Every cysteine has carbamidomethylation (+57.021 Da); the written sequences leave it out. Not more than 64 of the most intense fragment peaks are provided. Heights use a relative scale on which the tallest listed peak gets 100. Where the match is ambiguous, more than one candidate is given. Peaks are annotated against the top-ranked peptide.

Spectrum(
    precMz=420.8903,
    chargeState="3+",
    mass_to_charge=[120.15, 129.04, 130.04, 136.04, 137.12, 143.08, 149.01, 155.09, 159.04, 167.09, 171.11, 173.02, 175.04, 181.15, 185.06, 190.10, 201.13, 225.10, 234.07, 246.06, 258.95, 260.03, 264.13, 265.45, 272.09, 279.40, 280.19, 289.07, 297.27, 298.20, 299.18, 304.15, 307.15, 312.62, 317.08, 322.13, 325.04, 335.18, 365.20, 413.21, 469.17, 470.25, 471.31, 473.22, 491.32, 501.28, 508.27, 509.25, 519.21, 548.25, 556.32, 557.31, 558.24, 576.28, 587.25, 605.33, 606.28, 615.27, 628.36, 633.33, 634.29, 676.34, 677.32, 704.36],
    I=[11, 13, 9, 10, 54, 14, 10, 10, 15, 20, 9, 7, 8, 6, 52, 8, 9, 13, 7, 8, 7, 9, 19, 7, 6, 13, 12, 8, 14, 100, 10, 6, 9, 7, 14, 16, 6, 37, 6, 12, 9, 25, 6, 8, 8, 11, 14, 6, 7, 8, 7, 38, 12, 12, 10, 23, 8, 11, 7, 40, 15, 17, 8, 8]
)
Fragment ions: {"185.06": "y1 +R[Label:13C(6)15N(4)]", "298.20": "y2 +L", "413.21": "y3 +D", "470.25": "y4 +G", "557.31": "y5 +S", "628.36": "y6 +A", "264.13": "b2 +R[Label:13C(6)15N(4)]P", "335.18": "b3 +A", "519.21": "b5 +PS", "576.28": "b6 +G", "633.33": "b7 +G", "704.36": "b8 +A", "167.09": "y1-H2O", "501.28": "b5-H2O", "615.27": "b7-H2O", "473.22": "b11-H2O 2+", "307.15": "a3", "317.08": "b7 2+ or b3-H2O", "471.31": "y4 13C", "558.24": "y5 13C", "634.29": "b7 13C"}
Peptide: R[Label:13C(6)15N(4)]PAPSGGASGDLR[Label:13C(6)15N(4)]
Confidence: 0.99
Lower-ranked matches: n/a
Modifications: a heavy SILAC label on R1 and a heavy SILAC label on R13 | Mass error: +0.4 ppm | Bond coverage: 10 of 12 | From protein: mRNA decay activator protein ZFP36L2 (ZFP36L2, P47974) | Protein positions: 222-234 | Taxon: Homo sapiens | Stretches of unproven order: R1-P2, P4-S5

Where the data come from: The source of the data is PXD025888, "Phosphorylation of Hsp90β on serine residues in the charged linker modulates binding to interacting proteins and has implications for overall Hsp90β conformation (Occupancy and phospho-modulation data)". Organism: Homo sapiens. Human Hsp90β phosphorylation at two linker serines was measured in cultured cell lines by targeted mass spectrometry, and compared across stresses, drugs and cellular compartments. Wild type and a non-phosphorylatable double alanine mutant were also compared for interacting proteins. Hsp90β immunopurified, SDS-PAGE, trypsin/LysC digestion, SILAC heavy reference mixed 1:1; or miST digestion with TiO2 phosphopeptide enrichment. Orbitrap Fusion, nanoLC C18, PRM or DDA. Recorded on Orbitrap Fusion. MS2 resolution: low (0.5 m/z tolerance).